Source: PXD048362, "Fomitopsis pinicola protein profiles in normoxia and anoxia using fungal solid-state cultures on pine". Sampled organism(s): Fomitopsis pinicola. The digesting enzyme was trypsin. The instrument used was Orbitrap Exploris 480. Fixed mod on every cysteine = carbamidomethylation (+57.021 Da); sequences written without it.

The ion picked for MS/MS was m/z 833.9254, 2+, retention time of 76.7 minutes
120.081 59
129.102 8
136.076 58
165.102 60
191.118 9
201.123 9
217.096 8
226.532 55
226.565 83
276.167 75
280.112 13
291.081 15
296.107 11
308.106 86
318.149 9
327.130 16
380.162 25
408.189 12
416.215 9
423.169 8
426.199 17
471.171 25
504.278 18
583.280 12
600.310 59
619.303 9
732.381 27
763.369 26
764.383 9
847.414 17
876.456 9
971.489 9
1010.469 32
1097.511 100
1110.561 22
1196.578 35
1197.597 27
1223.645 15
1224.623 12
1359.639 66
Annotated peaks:
mz,ion
600.310,y5
763.369,y6 +Y
876.456,y7 +L
1110.561,y9 +SF
1223.645,y10 +I
129.102,y1-H2O
583.280,y5-NH3
732.381,y13-NH3 2+
327.130,b4-H2O
426.199,b5-H2O
120.081,immonium F
136.076,immonium Y
Suggested sequence: EGGTVISFLYPNQNK
P(correct): 0.90
Could also be: none
Matched intensity: 28%; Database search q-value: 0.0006; Protein match: NAD(P) transhydrogenase, mitochondrial (FOMPIDRAFT_125008, S8ELV9); Measured neutral mass: 1665.836 Da
Looks chimeric with: FCYVSYDLDLDTR, charge 2, m/z 833.87; its peaks: y2 276.167, b2 308.106, b3 471.171, y4 504.278, y5 619.303, y7 847.414, y9 1097.511, y10 1196.578, y11 1359.639